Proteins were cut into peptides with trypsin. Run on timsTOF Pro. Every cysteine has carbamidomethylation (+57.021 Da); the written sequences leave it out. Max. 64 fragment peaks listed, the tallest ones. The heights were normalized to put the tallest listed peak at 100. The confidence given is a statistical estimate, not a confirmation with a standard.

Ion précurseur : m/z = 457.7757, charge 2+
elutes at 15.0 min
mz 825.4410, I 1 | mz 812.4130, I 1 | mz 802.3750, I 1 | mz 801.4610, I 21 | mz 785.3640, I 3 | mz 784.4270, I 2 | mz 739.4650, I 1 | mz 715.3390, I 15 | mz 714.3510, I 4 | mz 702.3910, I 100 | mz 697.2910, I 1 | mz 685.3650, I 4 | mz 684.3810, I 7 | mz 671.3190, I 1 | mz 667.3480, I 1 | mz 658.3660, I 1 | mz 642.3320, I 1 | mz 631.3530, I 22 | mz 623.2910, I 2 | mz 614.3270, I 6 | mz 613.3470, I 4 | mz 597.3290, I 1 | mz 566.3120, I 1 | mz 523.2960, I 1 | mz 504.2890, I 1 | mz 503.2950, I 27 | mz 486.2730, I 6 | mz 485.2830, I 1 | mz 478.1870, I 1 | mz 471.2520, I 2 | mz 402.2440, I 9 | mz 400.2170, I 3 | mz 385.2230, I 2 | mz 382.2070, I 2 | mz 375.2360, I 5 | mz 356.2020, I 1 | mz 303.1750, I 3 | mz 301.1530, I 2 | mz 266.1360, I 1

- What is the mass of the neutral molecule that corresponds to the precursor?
  Neutral mass: 913.537 Da; formula: (m/z − 1.00728) × 2.

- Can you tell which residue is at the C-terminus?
  Arginine, R.

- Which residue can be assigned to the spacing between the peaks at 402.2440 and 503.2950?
  The spacing of 101.0510 matches threonine (T), whose residue mass is 101.0477.

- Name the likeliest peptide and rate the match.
  IVAQTVAGR [0.99]

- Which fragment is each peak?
  301.15: int. AQT
303.18: y3
385.22: y4-NH3
400.22: int. VAQT
402.24: y4
485.28: y5-H2O
486.27: y5-NH3
503.30: y5
613.35: y6-H2O
614.33: y6-NH3
631.35: y6
684.38: y7-H2O
685.37: y7-NH3
702.39: y7
784.43: y8-NH3
801.46: y8

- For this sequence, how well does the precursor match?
  Calculated m/z: 457.7745; error: +2.5 ppm.